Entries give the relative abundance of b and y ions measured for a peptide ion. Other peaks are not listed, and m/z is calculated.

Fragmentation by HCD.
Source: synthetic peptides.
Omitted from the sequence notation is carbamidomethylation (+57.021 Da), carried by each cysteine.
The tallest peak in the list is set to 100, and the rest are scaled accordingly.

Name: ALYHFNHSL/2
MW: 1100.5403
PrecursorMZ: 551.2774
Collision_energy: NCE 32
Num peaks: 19
110.071 100 Imm-H
132.102 21 y1
185.128 47 b2
219.134 50 y2
243.129 10 b4++
356.193 31 y3
377.685 83 y6++
442.214 56 b7++
459.217 47 y7++
470.236 23 y4
485.251 29 b4
485.730 37 b8++
515.759 17 y8++
617.304 43 y5
632.319 21 b5
746.362 46 b6
754.363 57 y6
883.421 16 b7
917.426 46 y7

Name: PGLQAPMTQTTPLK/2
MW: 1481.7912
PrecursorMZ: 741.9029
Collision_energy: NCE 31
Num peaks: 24
147.113 7 y1
155.081 31 b2
260.197 3 y2
268.166 27 b3
357.250 28 y3
396.224 30 b4
458.297 7 y4
467.261 25 b5
508.776 6 y9++
544.294 2 y10++
559.345 5 y5
687.404 3 y6
695.354 3 b7
788.451 7 y7
796.402 2 b8
919.492 4 y8
924.461 2 b9
1016.544 100 y9
1025.508 2 b10
1087.582 38 y10
1126.556 4 b11
1215.640 12 y11
1328.724 2 y12
1385.746 6 y13

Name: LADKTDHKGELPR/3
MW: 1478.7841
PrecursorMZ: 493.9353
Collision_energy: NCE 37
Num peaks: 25
175.119 12 y1
185.128 13 b2
272.172 13 y2
300.155 4 b3
350.211 8 y6++
385.256 19 y3
418.741 31 y7++
428.250 3 b4
455.243 3 b8++
476.254 6 y8++
514.298 7 y4
526.778 14 y9++
529.298 1 b5
548.275 1 b10++
571.320 100 y5
590.825 19 y10++
644.325 7 b6
648.339 20 y11++
683.857 28 y12++
699.415 37 y6
781.384 3 b7
836.474 23 y7
951.501 10 y8
1052.548 10 y9
1095.543 1 b10

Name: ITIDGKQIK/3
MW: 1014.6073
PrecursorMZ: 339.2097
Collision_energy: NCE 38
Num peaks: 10
147.113 77 y1
215.139 38 b2
260.197 31 y2
287.190 15 y5++
344.703 8 y6++
388.255 46 y3
516.350 15 y4
573.372 52 y5
688.399 100 y6
801.483 4 y7

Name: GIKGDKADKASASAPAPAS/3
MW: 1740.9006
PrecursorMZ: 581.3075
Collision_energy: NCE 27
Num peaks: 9
106.050 3 y1
274.140 41 y3
442.230 3 y5
571.812 1 b12++
615.328 2 b13++
650.846 18 b14++
699.373 6 b15++
734.891 100 b16++
818.936 7 b18++

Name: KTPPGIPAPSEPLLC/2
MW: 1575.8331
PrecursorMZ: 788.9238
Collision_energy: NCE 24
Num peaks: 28
179.048 73 y1
230.150 19 b2
292.133 95 y2
327.203 2 b3
405.217 2 y3
481.277 2 b5
502.269 100 y4
538.293 6 b11++
586.819 26 b12++
594.361 84 b6
631.312 4 y5
643.361 53 b13++
691.414 14 b7
699.903 96 b14++
762.451 30 b8
815.397 27 y7
859.504 1 b9
886.434 2 y8
946.536 6 b10
983.487 70 y9
1075.578 78 b11
1096.571 1 y10
1153.592 2 y11
1172.631 1 b12
1250.645 2 y12
1285.715 56 b13
1347.698 22 y13
1398.799 40 b14

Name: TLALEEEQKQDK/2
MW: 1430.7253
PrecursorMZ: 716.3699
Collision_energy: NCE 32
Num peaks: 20
147.113 16 y1
215.139 100 b2
262.140 19 y2
286.176 88 b3
390.198 12 y3
399.260 9 b4
517.243 12 y8++
518.293 22 y4
528.303 3 b5
573.786 28 y9++
609.304 53 y10++
646.352 12 y5
665.846 9 y11++
775.394 19 y6
904.437 41 y7
1033.480 59 y8
1146.564 41 y9
1170.600 3 b10
1217.601 62 y10
1285.627 6 b11

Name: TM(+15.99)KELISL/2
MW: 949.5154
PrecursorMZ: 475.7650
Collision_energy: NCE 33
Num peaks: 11
132.102 52 y1
219.134 100 y2
249.090 15 b2
366.702 2 b6++
377.185 6 b3
506.228 19 b4
619.312 38 b5
702.440 8 y6
732.396 12 b6
819.428 7 b7
849.475 2 y7